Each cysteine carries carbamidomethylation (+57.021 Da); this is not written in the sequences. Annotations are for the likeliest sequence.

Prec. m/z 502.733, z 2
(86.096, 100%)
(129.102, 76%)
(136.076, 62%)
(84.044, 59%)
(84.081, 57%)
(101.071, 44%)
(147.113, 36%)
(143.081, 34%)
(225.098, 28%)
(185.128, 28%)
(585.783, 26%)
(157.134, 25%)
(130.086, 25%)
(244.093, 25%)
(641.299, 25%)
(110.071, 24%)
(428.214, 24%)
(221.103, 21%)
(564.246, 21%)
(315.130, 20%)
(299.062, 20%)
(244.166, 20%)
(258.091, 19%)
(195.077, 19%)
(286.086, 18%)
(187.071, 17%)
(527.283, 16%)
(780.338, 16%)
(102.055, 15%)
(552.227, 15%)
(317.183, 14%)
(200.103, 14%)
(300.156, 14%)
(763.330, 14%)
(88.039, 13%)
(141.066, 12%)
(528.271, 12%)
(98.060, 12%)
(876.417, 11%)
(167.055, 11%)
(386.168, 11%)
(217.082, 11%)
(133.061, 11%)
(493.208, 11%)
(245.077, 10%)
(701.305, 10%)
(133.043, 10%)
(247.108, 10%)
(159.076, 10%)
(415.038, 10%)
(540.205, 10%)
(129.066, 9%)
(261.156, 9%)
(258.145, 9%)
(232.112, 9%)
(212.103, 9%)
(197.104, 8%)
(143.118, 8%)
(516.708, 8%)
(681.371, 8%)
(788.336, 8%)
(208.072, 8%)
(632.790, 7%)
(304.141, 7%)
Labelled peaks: none
Possible identities: unknown
Precursor neutral mass: 1003.451 Da

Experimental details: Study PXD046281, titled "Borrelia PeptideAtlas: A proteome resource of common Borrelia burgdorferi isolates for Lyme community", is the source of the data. The sample comes from Borreliella burgdorferi. Sample conditions: run type: fraction series; strain: B31-5A4; extract: total proteome, high pH reversed-phase fractionation; fraction: fraction 5.